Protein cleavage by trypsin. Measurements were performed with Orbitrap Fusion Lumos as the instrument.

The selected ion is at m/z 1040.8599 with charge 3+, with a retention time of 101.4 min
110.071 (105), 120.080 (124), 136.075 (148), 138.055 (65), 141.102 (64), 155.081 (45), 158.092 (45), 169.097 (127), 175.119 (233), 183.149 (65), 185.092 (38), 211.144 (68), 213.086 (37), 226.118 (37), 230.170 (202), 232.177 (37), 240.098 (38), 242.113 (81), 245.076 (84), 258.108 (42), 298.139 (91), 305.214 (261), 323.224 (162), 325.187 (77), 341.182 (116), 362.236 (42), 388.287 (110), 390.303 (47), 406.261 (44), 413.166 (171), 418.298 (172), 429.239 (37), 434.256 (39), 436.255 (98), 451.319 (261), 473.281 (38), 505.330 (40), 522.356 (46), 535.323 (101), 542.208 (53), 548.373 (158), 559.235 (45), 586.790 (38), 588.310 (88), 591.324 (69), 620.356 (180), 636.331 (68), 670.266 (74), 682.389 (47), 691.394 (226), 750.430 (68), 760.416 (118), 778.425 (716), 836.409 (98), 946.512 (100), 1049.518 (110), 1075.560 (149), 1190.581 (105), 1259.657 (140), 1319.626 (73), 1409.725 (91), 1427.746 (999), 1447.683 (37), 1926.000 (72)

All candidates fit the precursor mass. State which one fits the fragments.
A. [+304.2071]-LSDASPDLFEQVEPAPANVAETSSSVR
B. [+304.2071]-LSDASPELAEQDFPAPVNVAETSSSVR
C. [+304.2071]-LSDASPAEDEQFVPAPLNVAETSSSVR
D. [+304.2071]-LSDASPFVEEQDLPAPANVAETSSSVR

Best fit: C

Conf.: near certain
Ions assigned:
120.080: imm. F
141.102: PA-CO internal
158.092: y1-NH3
169.097: PA internal
175.119: y1
183.149: PL-CO internal
185.092: SP internal
211.144: PL internal
240.098: EQ-H2O internal
245.076: ED internal
258.108: EQ internal
298.139: PAE internal
305.214: cleaved tag
325.187: PLN internal
390.303: a1
413.166: PAED internal
418.298: b1
505.330: b2
542.208: PAEDE internal
620.356: b3
636.331: y6
670.266: PAEDEQ internal
691.394: b4
750.430: a5
760.416: b5-H2O
778.425: b5
836.409: y8
946.512: b7
1049.518: y10
1075.560: b8
1190.581: b9
1259.657: y12
1319.626: b10
1409.725: y14-H2O
1427.746: y14
1447.683: b11